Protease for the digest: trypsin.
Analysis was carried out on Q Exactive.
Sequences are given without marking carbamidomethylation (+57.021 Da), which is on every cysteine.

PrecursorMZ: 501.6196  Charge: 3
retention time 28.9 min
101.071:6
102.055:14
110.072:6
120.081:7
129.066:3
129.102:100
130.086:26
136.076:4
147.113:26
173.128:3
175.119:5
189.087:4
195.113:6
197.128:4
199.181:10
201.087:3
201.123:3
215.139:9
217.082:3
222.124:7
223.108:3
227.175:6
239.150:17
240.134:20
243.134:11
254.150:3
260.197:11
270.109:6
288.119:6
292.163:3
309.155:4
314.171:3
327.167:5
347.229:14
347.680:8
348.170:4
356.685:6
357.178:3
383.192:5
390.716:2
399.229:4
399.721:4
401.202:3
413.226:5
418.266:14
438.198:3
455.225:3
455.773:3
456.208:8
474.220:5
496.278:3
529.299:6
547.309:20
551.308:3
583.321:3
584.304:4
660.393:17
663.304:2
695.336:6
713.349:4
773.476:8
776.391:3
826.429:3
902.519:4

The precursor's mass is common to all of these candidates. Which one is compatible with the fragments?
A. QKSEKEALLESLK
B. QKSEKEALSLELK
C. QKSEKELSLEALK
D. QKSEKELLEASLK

QKSEKELLEASLK, labeled D. The number of matched b and y ions is 6 for A, 5 for B, 5 for C and 8 for D.

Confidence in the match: 99%
Fragment ions:
m/z 147.113: y1
m/z 260.197: y2
m/z 347.229: y3
m/z 418.266: y4
m/z 547.309: y5
m/z 660.393: y6
m/z 773.476: y7
m/z 902.519: y8
m/z 129.102: y1-H2O
m/z 130.086: y1-NH3
m/z 201.123: y4-NH3++
m/z 529.299: y5-H2O
m/z 239.150: b2-H2O
m/z 240.134: b2-NH3
m/z 120.081: b2-H2O++
m/z 327.167: b3-NH3
m/z 455.225: b4-H2O
m/z 456.208: b4-NH3
m/z 583.321: b5-H2O
m/z 584.304: b5-NH3
m/z 292.163: b5-H2O++
m/z 713.349: b6-NH3
m/z 356.685: b6-H2O++
m/z 357.178: b6-NH3++
m/z 826.429: b7-NH3
m/z 413.226: b7-H2O++
m/z 101.071: a1
m/z 189.087: internal SE-CO
m/z 199.181: internal LL-CO
m/z 201.087: internal EA
m/z 215.139: internal EL-CO
m/z 217.082: internal SE
m/z 227.175: internal LL
m/z 243.134: internal EL
m/z 270.109: internal EAS-H2O
m/z 288.119: internal EAS
m/z 314.171: internal LEA
m/z 401.202: internal LEAS
m/z 474.220: internal SEKE
m/z 102.055: immonium E